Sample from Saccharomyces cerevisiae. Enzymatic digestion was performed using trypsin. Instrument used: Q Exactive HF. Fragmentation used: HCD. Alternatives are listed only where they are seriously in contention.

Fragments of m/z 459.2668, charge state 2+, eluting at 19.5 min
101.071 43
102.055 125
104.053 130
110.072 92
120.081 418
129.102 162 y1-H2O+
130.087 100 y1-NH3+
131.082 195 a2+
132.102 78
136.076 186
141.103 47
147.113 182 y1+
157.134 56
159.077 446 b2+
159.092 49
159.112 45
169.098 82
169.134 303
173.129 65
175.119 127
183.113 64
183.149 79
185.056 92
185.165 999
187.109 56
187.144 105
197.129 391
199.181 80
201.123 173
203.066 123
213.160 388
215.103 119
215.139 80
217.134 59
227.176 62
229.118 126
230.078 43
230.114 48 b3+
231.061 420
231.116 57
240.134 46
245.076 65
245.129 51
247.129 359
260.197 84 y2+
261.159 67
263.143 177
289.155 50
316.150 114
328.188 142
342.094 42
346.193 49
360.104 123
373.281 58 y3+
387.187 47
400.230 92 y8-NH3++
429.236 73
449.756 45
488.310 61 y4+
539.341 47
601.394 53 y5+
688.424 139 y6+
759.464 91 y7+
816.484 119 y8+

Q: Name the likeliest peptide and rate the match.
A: TGASLDLIK
Probability correct: 0.99

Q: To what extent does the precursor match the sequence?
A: m/z calculated: 459.2687. Resulting error: -4.2 ppm.

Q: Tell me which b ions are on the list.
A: b2 and b3.